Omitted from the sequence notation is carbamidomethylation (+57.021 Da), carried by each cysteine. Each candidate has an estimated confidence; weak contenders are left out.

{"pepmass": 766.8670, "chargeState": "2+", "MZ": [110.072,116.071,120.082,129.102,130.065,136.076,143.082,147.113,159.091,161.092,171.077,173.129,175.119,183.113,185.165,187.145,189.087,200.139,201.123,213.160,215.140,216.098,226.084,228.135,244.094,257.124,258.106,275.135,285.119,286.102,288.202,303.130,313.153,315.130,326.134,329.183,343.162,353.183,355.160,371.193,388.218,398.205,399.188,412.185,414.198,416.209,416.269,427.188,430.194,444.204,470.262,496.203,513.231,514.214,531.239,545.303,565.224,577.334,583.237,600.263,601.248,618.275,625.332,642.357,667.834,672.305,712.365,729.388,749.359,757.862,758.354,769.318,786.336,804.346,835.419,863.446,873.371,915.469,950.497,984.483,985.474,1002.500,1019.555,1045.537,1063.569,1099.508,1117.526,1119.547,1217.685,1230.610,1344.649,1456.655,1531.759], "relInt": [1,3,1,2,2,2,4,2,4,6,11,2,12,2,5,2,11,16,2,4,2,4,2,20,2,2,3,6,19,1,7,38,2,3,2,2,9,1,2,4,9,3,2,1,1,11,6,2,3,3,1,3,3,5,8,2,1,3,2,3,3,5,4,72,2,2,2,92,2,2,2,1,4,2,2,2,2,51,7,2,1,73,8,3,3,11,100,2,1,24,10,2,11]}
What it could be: {"STNLDSWSPEQLR": 0.99}
Molecular formula: C65H101N19O24 | Calculated mass: 1531.7267 Da | Cleavages seen: 10 of 12 | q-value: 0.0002 | Residues whose order the peaks leave open: S1-T2, E10-Q11
Peak labels:
mz,ion
175.119,y_1
288.202,y_2
545.303,y_4
642.357,y_5
729.388,y_6
915.469,y_7
1002.500,y_8
1117.526,y_9
1230.610,y_10
1344.649,y_11
189.087,b_2
303.130,b_3
416.209,b_4
531.239,b_5
618.275,b_6
804.346,b_7
625.332,y_5-NH3
712.365,y_6-NH3
984.483,y_8-H2O
985.474,y_8-NH3
1099.508,y_9-H2O
171.077,b_2-H2O
285.119,b_3-H2O
286.102,b_3-NH3
398.205,b_4-H2O
399.188,b_4-NH3
513.231,b_5-H2O
514.214,b_5-NH3
600.263,b_6-H2O
601.248,b_6-NH3
786.336,b_7-H2O
873.371,b_8-H2O
161.092,a_2
275.135,a_3
388.218,a_4
757.862,prec-H2O++
758.354,prec-NH3++
200.139,int. NL-CO
216.098,int. TN
228.135,int. NL
258.106,int. EQ
329.183,int. TNL
343.162,int. NLD
353.183,int. EQL-H2O
355.160,int. PEQ
371.193,int. EQL
430.194,int. NLDS
159.091,immonium W

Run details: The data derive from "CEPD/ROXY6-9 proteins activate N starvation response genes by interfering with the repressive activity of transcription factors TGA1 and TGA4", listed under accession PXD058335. The specimen is from Arabidopsis thaliana. Experimental condition: strain: Col-0; material: root; treatment: biotin 150 µM, 1 h; extract: streptavidin pull-down of biotinylated proteins. Proteins were digested with trypsin. Instrument used: Q Exactive HF. Fragment m/z values are singly charged equivalents where a charge could be assigned, and as recorded otherwise.